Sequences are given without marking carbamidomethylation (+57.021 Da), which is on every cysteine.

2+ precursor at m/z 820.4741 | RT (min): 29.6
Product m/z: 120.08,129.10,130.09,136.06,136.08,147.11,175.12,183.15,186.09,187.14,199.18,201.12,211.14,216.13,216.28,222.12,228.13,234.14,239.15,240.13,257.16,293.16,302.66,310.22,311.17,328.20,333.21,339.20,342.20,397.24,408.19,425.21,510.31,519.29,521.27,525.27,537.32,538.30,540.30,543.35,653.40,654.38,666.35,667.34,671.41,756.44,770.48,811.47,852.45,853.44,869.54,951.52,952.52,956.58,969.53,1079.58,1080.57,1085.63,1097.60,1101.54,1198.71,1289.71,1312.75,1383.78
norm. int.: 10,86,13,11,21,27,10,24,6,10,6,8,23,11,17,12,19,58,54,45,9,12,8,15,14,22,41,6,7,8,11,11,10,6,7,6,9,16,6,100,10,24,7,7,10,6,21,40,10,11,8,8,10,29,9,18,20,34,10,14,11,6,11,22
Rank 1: QKANLESVVQPIVSK
How sure: confident
Modifications: none
Elemental formula: C72H126N20O23
Monoisotopic mass: 1638.9305 Da
Precursor error: +1.9 ppm
Share of listed intensity explained: 82%
Cleavages seen: 13 of 14
Neutral mass: 1638.934 Da
Order not fixed by the main ion series: P11-I12
What each peak is:
y5	543.35
y1-H2O	129.10
y2	234.14
b2-H2O	239.15
b2-NH3	240.13
y3	333.21
precursor-H2O++	811.47
y10	1085.63
y9	956.58
y1	147.11
int(PI-CO)	183.15
y6-NH3	654.38
int(PI)	211.14
y13	1383.78
b3	328.20
y7	770.48
b10-NH3	1080.57
int(NL)	228.13
b10-H2O	1079.58
b5-NH3	538.30
b3-NH3	311.17
y1-NH3	130.09
y12	1312.75
y2-H2O	216.13
b8-NH3	853.44
b4-NH3	425.21
y11	1198.71
y6-H2O	653.40
b8-H2O	852.45
b9-NH3	952.52
y6	671.41
b10	1097.60
b9	969.53
b2	257.16
y8	869.54
int(PIVS)	397.24
b9-H2O	951.52
b6-NH3	667.34
b6-H2O	666.35
int(AN)	186.09
b10-H2O++	540.30
b12-H2O	1289.71
int(QPI)	339.20
y14++	756.44

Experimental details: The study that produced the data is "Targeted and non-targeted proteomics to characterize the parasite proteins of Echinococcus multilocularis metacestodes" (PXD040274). Species: Echinococcus multilocularis. Sample conditions: material: metacestode vesicle tissue; method: nanoLC C18, Q Exactive, data-dependent label-free. Digestion: trypsin. Spectra were acquired by HCD fragmentation.